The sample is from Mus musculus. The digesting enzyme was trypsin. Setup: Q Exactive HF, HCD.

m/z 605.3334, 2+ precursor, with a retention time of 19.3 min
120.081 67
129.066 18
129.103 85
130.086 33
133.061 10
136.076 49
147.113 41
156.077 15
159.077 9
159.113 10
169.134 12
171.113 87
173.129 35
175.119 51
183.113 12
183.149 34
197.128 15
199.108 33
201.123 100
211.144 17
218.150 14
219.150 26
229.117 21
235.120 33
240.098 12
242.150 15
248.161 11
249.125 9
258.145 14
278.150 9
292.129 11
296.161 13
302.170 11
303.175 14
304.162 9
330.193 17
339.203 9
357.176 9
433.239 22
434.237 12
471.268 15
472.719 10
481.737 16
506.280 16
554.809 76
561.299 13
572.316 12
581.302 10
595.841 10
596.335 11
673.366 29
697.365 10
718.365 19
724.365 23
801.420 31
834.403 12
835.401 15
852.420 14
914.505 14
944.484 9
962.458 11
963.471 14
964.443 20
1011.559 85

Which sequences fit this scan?
TPPLQTTGPAAR
Assignment confidence: almost certain, 99%

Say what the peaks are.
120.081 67 ?
129.066 18 ?
129.103 85 ?
130.086 33 ?
133.061 10 ?
136.076 49 ?
147.113 41 ?
156.077 15 ?
159.077 9 ?
159.113 10 ?
169.134 12 ?
171.113 87 a2
173.129 35 ?
175.119 51 y1
183.113 12 ?
183.149 34 ?
197.128 15 ?
199.108 33 b2
201.123 100 ?
211.144 17 ?
218.150 14 ?
219.150 26 ?
229.117 21 ?
235.120 33 ?
240.098 12 ?
242.150 15 ?
248.161 11 ?
249.125 9 ?
258.145 14 ?
278.150 9 b3-H2O
292.129 11 ?
296.161 13 b3
302.170 11 ?
303.175 14 ?
304.162 9 ?
330.193 17 ?
339.203 9 internal PLQ
357.176 9 internal TTGP
433.239 22 ?
434.237 12 ?
471.268 15 y5
472.719 10 ?
481.737 16 ?
506.280 16 y10++
554.809 76 y11++
561.299 13 ?
572.316 12 y6
581.302 10 ?
595.841 10 ?
596.335 11 ?
673.366 29 y7
697.365 10 ?
718.365 19 ?
724.365 23 ?
801.420 31 y8
834.403 12 ?
835.401 15 ?
852.420 14 ?
914.505 14 y9
944.484 9 ?
962.458 11 ?
963.471 14 ?
964.443 20 ?
1011.559 85 y10

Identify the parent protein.
Cubilin (Cubn, Q9JLB4), residues 670 to 681.

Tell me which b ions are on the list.
b2 and b3.

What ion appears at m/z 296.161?
It is b3 at m/z 296.161: the first 3 residues (TPP), charge 1+.

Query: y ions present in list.
y1, y5, y6, y7, y8, y9, y10 and y11.